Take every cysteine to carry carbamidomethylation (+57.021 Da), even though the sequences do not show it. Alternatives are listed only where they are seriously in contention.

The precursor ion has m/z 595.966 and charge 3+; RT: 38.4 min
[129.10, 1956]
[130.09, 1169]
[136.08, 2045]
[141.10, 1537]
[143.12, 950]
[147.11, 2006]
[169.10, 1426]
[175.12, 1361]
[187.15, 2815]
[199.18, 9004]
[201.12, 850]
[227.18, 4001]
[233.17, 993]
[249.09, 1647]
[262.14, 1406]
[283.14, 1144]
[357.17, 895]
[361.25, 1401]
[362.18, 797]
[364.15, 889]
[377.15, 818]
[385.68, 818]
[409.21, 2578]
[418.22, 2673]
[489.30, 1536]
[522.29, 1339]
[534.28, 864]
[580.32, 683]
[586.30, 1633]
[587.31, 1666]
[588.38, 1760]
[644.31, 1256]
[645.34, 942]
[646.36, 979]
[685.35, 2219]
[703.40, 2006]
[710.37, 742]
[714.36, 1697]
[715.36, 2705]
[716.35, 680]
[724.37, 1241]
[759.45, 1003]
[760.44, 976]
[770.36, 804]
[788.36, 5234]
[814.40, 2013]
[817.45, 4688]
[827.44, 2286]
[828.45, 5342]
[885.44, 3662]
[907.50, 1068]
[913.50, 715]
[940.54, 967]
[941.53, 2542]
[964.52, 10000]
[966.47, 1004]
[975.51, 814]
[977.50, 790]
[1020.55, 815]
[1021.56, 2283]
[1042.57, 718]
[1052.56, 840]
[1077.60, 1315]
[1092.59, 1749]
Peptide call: K(+14.02)M(+15.99)GAPESGLAEYLFDK
Estimated probability: 85%
Formula: C80H124N18O26S | Intensity explained: 27% | Bonds covered: 10 of 15 | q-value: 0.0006 | Source protein: Ferritin heavy chain (FTH1, P02794) | Location: 158-173 | Organism: Homo sapiens | Precursor neutral mass: 1784.876 Da | Order not fixed by the main ion series: K1-A4, P5-E6, S7-G8
Peak identities:
[129.10, 1956] <y1-H2O>
[130.09, 1169] <y1-NH3>
[136.08, 2045] <Imm-Y>
[141.10, 1537] <?>
[143.12, 950] <?>
[147.11, 2006] <y1>
[169.10, 1426] <?>
[175.12, 1361] <?>
[187.15, 2815] <?>
[199.18, 9004] <?>
[201.12, 850] <?>
[227.18, 4001] <?>
[233.17, 993] <?>
[249.09, 1647] <?>
[262.14, 1406] <y2>
[283.14, 1144] <?>
[357.17, 895] <b7-H2O^2>
[361.25, 1401] <?>
[362.18, 797] <?>
[364.15, 889] <int(AEY)>
[377.15, 818] <?>
[385.68, 818] <b8-H2O^2>
[409.21, 2578] <y3>
[418.22, 2673] <b4>
[489.30, 1536] <?>
[522.29, 1339] <y4>
[534.28, 864] <?>
[580.32, 683] <?>
[586.30, 1633] <?>
[587.31, 1666] <?>
[588.38, 1760] <?>
[644.31, 1256] <b6>
[645.34, 942] <?>
[646.36, 979] <?>
[685.35, 2219] <y5>
[703.40, 2006] <?>
[710.37, 742] <?>
[714.36, 1697] <?>
[715.36, 2705] <?>
[716.35, 680] <?>
[724.37, 1241] <?>
[759.45, 1003] <?>
[760.44, 976] <?>
[770.36, 804] <b8-H2O>
[788.36, 5234] <b8>
[814.40, 2013] <y6>
[817.45, 4688] <?>
[827.44, 2286] <?>
[828.45, 5342] <?>
[885.44, 3662] <y7>
[907.50, 1068] <?>
[913.50, 715] <?>
[940.54, 967] <?>
[941.53, 2542] <?>
[964.52, 10000] <?>
[966.47, 1004] <?>
[975.51, 814] <?>
[977.50, 790] <?>
[1020.55, 815] <?>
[1021.56, 2283] <?>
[1042.57, 718] <?>
[1052.56, 840] <?>
[1077.60, 1315] <?>
[1092.59, 1749] <?>

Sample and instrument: The sample comes from Homo sapiens. The sample: material: kidney biopsy, formalin-fixed paraffin-embedded; clinical group: focal segmental glomerulosclerosis (children). The digestion used trypsin. Fragmentation by HCD; spectra measured on Q Exactive HF.